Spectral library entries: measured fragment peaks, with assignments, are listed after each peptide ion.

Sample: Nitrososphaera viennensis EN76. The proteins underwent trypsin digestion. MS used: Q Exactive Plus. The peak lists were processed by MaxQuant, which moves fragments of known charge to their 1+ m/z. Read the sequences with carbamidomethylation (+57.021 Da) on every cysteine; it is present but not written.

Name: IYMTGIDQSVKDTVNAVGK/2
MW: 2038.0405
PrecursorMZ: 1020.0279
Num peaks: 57
145.447 20
147.113 66 y1
151.708 22
179.096 21
186.124 68 y2-H2O
196.012 21
197.916 20
204.134 503 y2
223.652 40
233.096 59 internal MT
249.160 392 a2
272.162 39 internal TGI
277.155 594 b2
303.203 198 y3
363.176 33
374.239 149 y4
403.201 25 internal MTGI
408.192 108 b3
417.210 25
471.250 25 y5-NH3
481.242 24
488.284 137 y5
509.242 43 b4
518.229 25
538.266 28 a5
566.263 42 b5
587.339 23
589.889 24
629.321 42
679.348 26 b6
683.343 23
688.397 92 y7
728.392 28 y14-H2O++
765.909 25 y15++
785.412 26 y8-H2O
794.391 27
803.424 133 y8
868.942 25
881.945 70 y17++
882.456 90
931.521 178 y9
963.999 45
1011.512 32 precursor-NH3++
1030.582 25 y10
1032.605 27
1117.610 156 y11
1216.484 26
1228.654 72 y12-NH3
1245.676 49 y12
1343.691 41 y13-NH3
1351.645 34 b12
1360.703 448 y13
1530.820 219 y15
1631.860 215 y16
1667.766 25
1737.866 33
2039.059 999
Est. probability: 99%

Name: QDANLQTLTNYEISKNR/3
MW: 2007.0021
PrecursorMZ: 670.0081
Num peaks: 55
147.113 182
155.082 158
171.076 115
173.129 92
175.119 240 y1
181.061 295
183.149 99
186.087 334
187.144 180
189.087 241
204.133 110
215.140 100
216.097 104 a2
217.081 130
222.896 148
222.916 128
224.446 138
227.068 99 b2-NH3
243.134 164
244.093 145 b2
245.078 230
254.149 309
309.651 95
326.174 94
330.165 184 internal EIS
341.192 654
359.029 209
360.026 891
367.127 152
412.146 230 b4-NH3
440.259 244
444.293 117
504.290 601 y4
525.232 446 b5-NH3
553.349 124
572.292 135
581.297 149
617.374 609 y5
652.311 135 b6-H2O
680.367 140
725.373 184 y12-NH3++
734.378 112
746.415 341 y6
753.469 997
827.003 134
852.535 281
865.451 237
909.490 176 y7
939.566 999
1023.525 431 y8
1068.602 288
1124.573 887 y9
1209.634 162
1338.707 189 y11
1373.359 114
Est. probability: 99%

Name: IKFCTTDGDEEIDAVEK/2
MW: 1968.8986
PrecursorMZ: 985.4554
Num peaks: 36
138.727 53
147.112 407 y1
180.914 55
223.337 111
229.667 54
242.186 722 b2
258.145 449 y2-H2O
259.216 59
276.156 544 y2
304.165 372
308.105 162 internal FC
375.223 395 y3
387.304 53
389.254 562 b3
446.260 512 y4
464.193 106
486.552 92
549.280 68 b4
561.286 313 y5
803.414 110 y7
827.518 65
855.467 58
866.412 149 b7
929.402 155
932.461 72 y8
936.561 245
1104.504 699 y10
1219.526 139 y11
1320.572 404 y12
1399.646 71
1421.628 559 y13
1423.575 101
1581.669 328 y14
1710.748 79
1728.716 949 y15
1969.918 999
Est. probability: 99%